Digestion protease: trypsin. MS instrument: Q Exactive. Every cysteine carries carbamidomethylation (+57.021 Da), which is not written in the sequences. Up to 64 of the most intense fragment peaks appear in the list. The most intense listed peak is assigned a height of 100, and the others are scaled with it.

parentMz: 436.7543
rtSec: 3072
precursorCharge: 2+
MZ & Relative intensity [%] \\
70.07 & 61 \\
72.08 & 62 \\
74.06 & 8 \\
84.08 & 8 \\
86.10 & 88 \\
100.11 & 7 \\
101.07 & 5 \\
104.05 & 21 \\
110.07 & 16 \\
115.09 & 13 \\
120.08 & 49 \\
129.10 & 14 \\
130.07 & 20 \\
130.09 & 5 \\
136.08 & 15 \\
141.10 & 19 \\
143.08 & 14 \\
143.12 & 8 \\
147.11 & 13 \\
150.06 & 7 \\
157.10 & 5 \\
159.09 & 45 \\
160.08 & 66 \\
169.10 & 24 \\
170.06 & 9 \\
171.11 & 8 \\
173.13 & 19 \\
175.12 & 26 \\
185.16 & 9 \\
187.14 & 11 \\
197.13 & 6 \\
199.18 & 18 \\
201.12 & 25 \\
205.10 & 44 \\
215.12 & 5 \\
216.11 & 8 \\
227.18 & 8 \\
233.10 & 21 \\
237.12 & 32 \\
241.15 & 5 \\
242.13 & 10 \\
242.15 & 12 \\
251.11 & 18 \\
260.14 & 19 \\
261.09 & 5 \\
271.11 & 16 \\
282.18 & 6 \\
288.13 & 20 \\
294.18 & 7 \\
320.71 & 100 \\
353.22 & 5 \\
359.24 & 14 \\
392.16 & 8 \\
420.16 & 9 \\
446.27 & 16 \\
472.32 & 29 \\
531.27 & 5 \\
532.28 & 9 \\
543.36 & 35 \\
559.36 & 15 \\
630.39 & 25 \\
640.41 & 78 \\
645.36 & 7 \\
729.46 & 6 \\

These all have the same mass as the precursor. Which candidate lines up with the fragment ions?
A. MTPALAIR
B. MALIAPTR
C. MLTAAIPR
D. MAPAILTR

Option A: MTPALAIR. Matched ions (b and y): 7 for A, 1 for B, 1 for C and 1 for D.

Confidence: 0.98
Peak identities: 175.12 [y1] | 359.24 [y3] | 472.32 [y4] | 543.36 [y5] | 640.41 [y6] | 320.71 [y6++] | 233.10 [b2] | 205.10 [a2] | 282.18 [PAL internal] | 353.22 [PALA internal] | 70.07 [P immonium] | 74.06 [T immonium] | 86.10 [L/I immonium] | 104.05 [M immonium]